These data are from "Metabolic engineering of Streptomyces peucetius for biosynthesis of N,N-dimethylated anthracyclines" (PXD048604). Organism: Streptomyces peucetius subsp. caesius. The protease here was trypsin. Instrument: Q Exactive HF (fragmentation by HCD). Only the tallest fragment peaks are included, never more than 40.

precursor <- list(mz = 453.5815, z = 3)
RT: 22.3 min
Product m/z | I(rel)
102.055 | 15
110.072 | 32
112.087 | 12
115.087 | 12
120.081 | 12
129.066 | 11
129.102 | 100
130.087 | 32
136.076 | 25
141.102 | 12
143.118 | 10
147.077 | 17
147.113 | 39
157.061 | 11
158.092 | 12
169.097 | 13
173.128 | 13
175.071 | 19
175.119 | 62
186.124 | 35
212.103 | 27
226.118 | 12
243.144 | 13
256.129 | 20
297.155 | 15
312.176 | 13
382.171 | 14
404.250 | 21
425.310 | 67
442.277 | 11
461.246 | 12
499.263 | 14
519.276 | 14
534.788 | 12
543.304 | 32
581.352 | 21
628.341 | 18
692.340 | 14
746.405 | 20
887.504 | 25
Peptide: SSVPNKNIDSAVK
Confidence: 0.99
PTMs: none; Error: +1.9 ppm; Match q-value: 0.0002; Measured neutral mass: 1357.723 Da
Peak annotations: y1-H2O at 129.102 | y1 at 147.113 | y1-NH3 at 130.087 | y10^2 at 543.304 | y4 at 404.250 | y7 at 746.405 | b3-H2O at 256.129 | b2 at 175.071 | a2 at 147.077 | y5 at 519.276 | y10-NH3^2 at 534.788 | b2-H2O at 157.061